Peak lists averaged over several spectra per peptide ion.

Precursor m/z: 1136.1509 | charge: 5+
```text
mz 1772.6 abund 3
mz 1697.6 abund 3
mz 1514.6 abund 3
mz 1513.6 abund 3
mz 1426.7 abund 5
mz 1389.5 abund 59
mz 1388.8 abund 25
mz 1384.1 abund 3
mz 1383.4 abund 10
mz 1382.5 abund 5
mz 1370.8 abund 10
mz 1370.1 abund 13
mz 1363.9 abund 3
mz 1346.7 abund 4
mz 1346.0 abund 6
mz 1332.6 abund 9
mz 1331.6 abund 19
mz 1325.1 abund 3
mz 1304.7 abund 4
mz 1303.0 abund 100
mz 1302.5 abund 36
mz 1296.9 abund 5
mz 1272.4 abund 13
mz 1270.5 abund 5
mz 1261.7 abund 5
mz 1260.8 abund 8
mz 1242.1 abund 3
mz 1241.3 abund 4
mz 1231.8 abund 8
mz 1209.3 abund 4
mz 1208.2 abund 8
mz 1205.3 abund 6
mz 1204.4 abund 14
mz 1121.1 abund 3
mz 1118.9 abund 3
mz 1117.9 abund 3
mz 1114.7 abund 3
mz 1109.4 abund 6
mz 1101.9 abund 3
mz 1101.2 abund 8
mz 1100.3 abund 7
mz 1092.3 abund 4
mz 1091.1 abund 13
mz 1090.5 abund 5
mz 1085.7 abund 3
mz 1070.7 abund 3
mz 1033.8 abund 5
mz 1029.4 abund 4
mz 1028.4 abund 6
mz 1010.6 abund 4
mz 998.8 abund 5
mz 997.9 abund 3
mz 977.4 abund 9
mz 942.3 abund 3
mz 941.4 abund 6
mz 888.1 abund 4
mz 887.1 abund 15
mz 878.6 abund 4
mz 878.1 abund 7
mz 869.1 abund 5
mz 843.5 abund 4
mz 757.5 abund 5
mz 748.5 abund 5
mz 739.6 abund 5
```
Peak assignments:
- y12, 1370.8
- y22++, 1204.4
- y33+++, 1208.2
- y36+++, 1302.5
- y37+++, 1331.6
- y38+++, 1370.1
- y39+++, 1388.8
- b8, 941.4
- b9, 1028.4
- b14, 1513.6
- b17++, 887.1
- b8 isotope, 942.3
- b9 isotope, 1029.4
- b14 isotope, 1514.6
ID: SFSDHGFYSPSSTLGDSPSVDDPLEYQAGLLVQNAIQQAIAEQVDKAEVHTSK 90%
PTMs: none | Theoretical neutral mass: 5675.7180 Da | Matched intensity: 29% | Bond coverage: 9 of 52 | Species: Rattus norvegicus

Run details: Derived from Rattus norvegicus. The technique used to fragment the peptides was CID. MS2 resolution: low (0.5 m/z tolerance).